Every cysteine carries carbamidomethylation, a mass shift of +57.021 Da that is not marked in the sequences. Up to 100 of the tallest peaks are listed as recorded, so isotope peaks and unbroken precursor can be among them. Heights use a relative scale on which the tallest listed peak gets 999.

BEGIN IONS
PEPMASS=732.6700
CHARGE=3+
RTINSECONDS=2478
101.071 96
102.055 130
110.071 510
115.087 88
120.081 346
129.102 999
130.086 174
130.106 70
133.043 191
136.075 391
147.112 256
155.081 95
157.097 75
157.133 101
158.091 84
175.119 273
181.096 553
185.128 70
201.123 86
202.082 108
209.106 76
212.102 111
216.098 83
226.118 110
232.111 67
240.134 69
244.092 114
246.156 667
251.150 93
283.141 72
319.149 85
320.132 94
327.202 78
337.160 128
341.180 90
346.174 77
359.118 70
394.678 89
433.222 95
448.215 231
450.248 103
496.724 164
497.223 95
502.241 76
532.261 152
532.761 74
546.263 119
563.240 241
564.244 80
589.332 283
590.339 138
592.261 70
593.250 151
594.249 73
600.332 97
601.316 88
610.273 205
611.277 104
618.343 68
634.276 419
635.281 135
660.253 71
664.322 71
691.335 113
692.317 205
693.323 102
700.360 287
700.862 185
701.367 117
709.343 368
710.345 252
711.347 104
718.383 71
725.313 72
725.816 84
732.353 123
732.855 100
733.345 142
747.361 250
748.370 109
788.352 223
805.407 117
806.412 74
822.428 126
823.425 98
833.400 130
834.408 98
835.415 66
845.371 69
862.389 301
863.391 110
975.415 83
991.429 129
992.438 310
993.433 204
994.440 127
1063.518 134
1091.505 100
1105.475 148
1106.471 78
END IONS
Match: KGDRSEDFGVNEDLADSDAR (0.90)
Modified residues: none; Precursor error: +7.0 ppm; Explained intensity: 41%; Protein match: Annexin A1 (ANXA1, P04083); Protein's organism: Homo sapiens; Observed mass: 2194.988 Da
Assigned peaks:
102.055: imm E
120.081: imm F
158.091: y1-NH3
175.119: y1
181.096: y3²⁺
216.098: y4-NH3²⁺
246.156: y2
283.141: b3-H2O
359.118: internal NED
394.678: b7²⁺
448.215: y4
496.724: b9²⁺
497.223: b9²⁺+i
546.263: b10²⁺
563.240: y5
564.244: y5+i
634.276: y6
635.281: y6+i
725.313: b13²⁺
725.816: b13²⁺+i
747.361: y7
748.370: y7+i
788.352: b7
845.371: y8-NH3
862.389: y8
863.391: y8+i
975.415: b9-NH3
991.429: y9
992.438: b9
993.433: b9+i
994.440: b9+2i
1063.518: a10
1091.505: b10
1105.475: y10
1106.471: y10+i

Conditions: Derived from Homo sapiens. Sample details: material: peripheral blood mononuclear cells; treatment: inflammatory stimulation plus dexamethasone; extract: cytoplasmic proteins. Fragmentation mode: HCD.